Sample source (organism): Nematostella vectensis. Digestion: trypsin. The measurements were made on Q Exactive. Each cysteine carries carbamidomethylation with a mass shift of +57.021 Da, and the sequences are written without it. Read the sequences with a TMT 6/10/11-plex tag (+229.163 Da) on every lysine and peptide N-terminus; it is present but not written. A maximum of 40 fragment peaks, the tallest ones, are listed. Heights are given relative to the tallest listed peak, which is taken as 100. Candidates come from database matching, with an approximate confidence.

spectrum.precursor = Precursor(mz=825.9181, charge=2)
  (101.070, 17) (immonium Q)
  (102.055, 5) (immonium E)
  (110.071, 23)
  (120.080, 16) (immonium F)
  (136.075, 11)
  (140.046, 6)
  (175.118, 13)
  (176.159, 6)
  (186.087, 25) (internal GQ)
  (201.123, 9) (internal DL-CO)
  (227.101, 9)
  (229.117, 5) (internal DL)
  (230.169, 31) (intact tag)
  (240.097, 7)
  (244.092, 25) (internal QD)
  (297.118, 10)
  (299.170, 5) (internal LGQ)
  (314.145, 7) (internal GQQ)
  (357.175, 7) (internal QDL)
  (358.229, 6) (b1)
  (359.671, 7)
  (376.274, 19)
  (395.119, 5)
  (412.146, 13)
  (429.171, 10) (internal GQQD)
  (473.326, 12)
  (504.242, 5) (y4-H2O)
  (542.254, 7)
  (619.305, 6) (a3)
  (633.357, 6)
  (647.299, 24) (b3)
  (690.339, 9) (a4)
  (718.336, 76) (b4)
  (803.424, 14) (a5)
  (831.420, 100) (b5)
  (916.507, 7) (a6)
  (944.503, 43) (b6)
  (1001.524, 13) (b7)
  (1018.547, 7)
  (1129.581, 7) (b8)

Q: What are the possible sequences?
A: QCEALLGQQDLF
Posterior probability: 0.99

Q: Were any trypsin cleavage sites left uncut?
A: No missed cleavages.

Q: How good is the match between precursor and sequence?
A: The calculated m/z is 825.9216, so the error is -4.2 ppm.

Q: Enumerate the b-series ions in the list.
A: b1, b3, b4, b5, b6, b7 and b8.